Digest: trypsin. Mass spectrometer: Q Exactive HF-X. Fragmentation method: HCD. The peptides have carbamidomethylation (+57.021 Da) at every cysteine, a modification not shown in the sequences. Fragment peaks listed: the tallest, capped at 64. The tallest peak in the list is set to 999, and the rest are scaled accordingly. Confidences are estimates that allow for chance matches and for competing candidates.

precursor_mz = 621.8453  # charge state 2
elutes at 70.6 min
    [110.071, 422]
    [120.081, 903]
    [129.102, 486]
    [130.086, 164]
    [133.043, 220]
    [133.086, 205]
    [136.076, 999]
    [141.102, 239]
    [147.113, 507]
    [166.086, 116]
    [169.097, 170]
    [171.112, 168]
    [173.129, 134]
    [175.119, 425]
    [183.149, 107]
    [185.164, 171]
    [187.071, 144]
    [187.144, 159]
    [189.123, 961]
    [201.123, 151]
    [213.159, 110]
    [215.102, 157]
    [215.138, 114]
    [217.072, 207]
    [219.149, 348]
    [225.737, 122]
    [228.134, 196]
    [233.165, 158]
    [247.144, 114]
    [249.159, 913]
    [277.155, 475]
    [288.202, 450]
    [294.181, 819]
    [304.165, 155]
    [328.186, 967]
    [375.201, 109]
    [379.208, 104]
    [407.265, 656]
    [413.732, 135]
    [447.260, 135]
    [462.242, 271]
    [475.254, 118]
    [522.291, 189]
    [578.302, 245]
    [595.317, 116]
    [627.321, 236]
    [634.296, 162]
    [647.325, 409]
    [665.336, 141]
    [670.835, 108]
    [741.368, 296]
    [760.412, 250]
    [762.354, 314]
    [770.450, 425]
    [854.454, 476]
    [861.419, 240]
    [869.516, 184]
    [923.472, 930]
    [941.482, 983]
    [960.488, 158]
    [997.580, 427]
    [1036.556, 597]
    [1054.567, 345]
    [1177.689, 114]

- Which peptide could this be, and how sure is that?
  YLAAAHNISIVA (99%)

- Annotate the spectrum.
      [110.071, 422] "immonium H"
    [120.081, 903] "none"
    [129.102, 486] "none"
    [130.086, 164] "none"
    [133.043, 220] "none"
    [133.086, 205] "none"
    [136.076, 999] "immonium Y"
    [141.102, 239] "none"
    [147.113, 507] "none"
    [166.086, 116] "none"
    [169.097, 170] "none"
    [171.112, 168] "y2-H2O"
    [173.129, 134] "none"
    [175.119, 425] "none"
    [183.149, 107] "none"
    [185.164, 171] "none"
    [187.071, 144] "none"
    [187.144, 159] "none"
    [189.123, 961] "y2"
    [201.123, 151] "none"
    [213.159, 110] "none"
    [215.102, 157] "none"
    [215.138, 114] "none"
    [217.072, 207] "none"
    [219.149, 348] "none"
    [225.737, 122] "none"
    [228.134, 196] "none"
    [233.165, 158] "none"
    [247.144, 114] "none"
    [249.159, 913] "a2"
    [277.155, 475] "b2"
    [288.202, 450] "none"
    [294.181, 819] "none"
    [304.165, 155] "none"
    [328.186, 967] "none"
    [375.201, 109] "none"
    [379.208, 104] "none"
    [407.265, 656] "none"
    [413.732, 135] "none"
    [447.260, 135] "none"
    [462.242, 271] "b9-H2O 2+"
    [475.254, 118] "y10-NH3 2+"
    [522.291, 189] "none"
    [578.302, 245] "none"
    [595.317, 116] "none"
    [627.321, 236] "b6"
    [634.296, 162] "none"
    [647.325, 409] "none"
    [665.336, 141] "none"
    [670.835, 108] "none"
    [741.368, 296] "b7"
    [760.412, 250] "none"
    [762.354, 314] "none"
    [770.450, 425] "none"
    [854.454, 476] "b8"
    [861.419, 240] "none"
    [869.516, 184] "none"
    [923.472, 930] "b9-H2O"
    [941.482, 983] "b9"
    [960.488, 158] "none"
    [997.580, 427] "none"
    [1036.556, 597] "b10-H2O"
    [1054.567, 345] "b10"
    [1177.689, 114] "none"

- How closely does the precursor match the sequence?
  The computed m/z is 621.8457; the error is therefore -0.6 ppm.